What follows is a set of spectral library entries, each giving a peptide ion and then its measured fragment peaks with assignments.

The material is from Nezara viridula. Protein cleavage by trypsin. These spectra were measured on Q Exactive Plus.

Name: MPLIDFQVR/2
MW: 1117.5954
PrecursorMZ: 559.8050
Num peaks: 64
84.045 19 Q-NH3 immonium
84.081 12
86.092 21
86.097 580 L/I immonium
87.044 79
89.060 245
89.065 15
95.049 19
101.071 18 Q immonium
103.039 110
104.053 813 M immonium
110.071 66
110.450 11
111.044 22
117.091 11
120.081 81 F immonium
129.102 18
130.086 17
131.070 14
133.086 193
136.075 37
147.065 16
147.113 12
153.102 12
155.071 12
157.133 14
173.110 11
173.128 15
175.118 153 y1
177.112 66
181.097 97
183.149 529 internal PL-CO
199.107 44
199.180 115 internal LI-CO
201.105 205 a2
201.123 26
211.144 438 internal PL
227.102 38
227.175 47 internal LI
229.099 126 b2
257.160 20 y2-NH3
274.186 17 y2
324.174 62 b3-H2O
324.227 89 internal PLI
327.198 12
342.183 490 b3
402.245 49 y3
427.275 57 a4
439.253 70 internal PLID
455.265 44 b4
494.283 533 y8++
504.244 18 internal IDFQ
535.803 67
549.313 486 y4
570.295 16 b5
599.292 14
600.286 13
664.339 767 y5
690.892 14
712.382 16
777.423 999 y6
890.506 688 y7
900.488 15
987.558 462 y8
Match probability: 99%

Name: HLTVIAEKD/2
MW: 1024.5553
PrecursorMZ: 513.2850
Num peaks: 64
72.081 36 V immonium
84.045 28 E-H2O immonium
84.081 204 K-NH3 immonium
86.097 84 L/I immonium
102.055 93 E immonium
110.071 561 H immonium
120.081 25
129.102 999
130.086 29
136.076 25
138.066 45
147.112 43
159.091 18
166.060 15
175.118 26
178.134 27
185.129 18 internal IA
197.128 11
201.087 30 internal AE
201.123 44 internal TV
222.123 16
223.155 395 a2
240.134 234 internal EK-H2O
244.165 22
245.112 43 y2-NH3
251.150 524 b2
258.145 39 internal EK
262.139 229 y2
290.162 42
296.196 35 internal LTV-H2O
311.172 19 internal AEK-H2O
314.171 29 internal IAE
314.207 44 internal LTV
329.183 19 internal AEK
334.187 22 b3-H2O
352.197 83 b3
367.235 10
373.169 38 y3-H2O
385.245 44 internal TVIA
391.182 54 y3
401.176 56
433.256 67 b4-H2O
451.268 102 b4
455.771 31
462.219 81 y4
486.275 20
495.279 17
496.278 38
504.281 76 prec-H2O++
536.361 30
546.339 26 b5-H2O
564.351 113 b5
575.303 54 y5
617.376 46 b6-H2O
635.387 130 b6
651.345 19
674.374 30 y6
736.432 31 a7
746.419 52 b7-H2O
757.407 27 y7-H2O
764.428 110 b7
775.417 160 y7
785.404 25
888.506 55 y8
Match probability: 99%